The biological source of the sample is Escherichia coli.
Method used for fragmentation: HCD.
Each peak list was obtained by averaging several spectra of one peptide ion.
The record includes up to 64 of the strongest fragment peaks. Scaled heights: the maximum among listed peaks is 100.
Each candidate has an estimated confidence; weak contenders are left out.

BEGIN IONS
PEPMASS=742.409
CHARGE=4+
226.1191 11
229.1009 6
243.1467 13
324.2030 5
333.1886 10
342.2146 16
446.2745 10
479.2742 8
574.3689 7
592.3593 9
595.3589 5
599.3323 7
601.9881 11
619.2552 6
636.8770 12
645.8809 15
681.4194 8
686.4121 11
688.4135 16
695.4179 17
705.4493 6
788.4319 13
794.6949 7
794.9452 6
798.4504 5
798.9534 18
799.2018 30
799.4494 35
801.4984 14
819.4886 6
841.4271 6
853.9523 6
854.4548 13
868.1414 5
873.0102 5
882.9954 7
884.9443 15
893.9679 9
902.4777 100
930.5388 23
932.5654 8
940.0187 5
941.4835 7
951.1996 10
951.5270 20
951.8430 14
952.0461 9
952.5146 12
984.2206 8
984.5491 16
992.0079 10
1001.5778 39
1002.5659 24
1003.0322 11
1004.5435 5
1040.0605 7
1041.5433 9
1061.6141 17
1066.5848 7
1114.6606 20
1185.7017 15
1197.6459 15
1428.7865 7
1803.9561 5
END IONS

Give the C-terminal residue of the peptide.
Arginine, written R.

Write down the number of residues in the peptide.
Its length is 26 residues.

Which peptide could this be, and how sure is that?
  VH(+15.99)IINLEKTVPMFNEALAELNKIASR | 0.98

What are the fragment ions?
{"229.10": "int(PM)", "243.15": "int(NK)", "333.19": "y3", "446.27": "y4", "574.37": "y5", "601.99": "y16+++", "619.26": "int(PMFNE)", "688.41": "y6", "788.43": "y14++", "801.50": "y7", "853.95": "y15++", "893.97": "y16-NH3++", "902.48": "y16++", "930.54": "y8", "984.55": "y9-NH3", "1001.58": "y9", "1002.57": "y9 isotope", "1066.58": "y19++", "1114.66": "y10", "1185.70": "y11", "1428.79": "y13", "1803.96": "y16"}

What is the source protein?
Small ribosomal subunit protein uS2 (rpsB, P0A7V0), residues 38 to 63.

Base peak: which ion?
m/z 902.4777, ion y16++, the last 16 residues (PMFNEALAELNKIASR), charge 2+.

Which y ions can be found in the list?
y3, y4, y5, y6, y7, y8, y9, y10, y11, y13, y14, y15, y16 and y19.